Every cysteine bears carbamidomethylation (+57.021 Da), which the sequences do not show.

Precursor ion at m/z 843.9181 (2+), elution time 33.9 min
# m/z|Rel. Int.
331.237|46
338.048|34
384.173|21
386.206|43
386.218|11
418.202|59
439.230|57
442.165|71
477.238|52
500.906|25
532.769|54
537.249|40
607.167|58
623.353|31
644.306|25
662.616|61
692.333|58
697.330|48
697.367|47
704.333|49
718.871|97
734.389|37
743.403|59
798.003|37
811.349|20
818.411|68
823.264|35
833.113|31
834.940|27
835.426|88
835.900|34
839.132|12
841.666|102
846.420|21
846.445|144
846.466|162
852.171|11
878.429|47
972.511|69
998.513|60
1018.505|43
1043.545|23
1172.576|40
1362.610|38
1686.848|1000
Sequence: EGKAEEAYSVYELAK (prob. 90%)
Chemical formula: C75H115N17O27 | Measured neutral mass: 1685.822 Da
Labelled peaks:
mz,ion
331.24,y3
386.21,b4
623.35,y5
697.33,b7-H2O
972.51,y8
1043.55,y9
1172.58,y10

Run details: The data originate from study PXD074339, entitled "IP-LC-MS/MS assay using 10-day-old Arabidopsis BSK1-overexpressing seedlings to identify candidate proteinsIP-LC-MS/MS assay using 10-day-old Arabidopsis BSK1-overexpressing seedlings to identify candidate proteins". The sample was obtained from Arabidopsis thaliana. Experimental condition: material: seedlings; time: 10 days; extract: anti-GFP immunoprecipitation. The protein sample was treated with trypsin for digestion. Recorded with CID fragmentation (instrument: timsTOF Pro).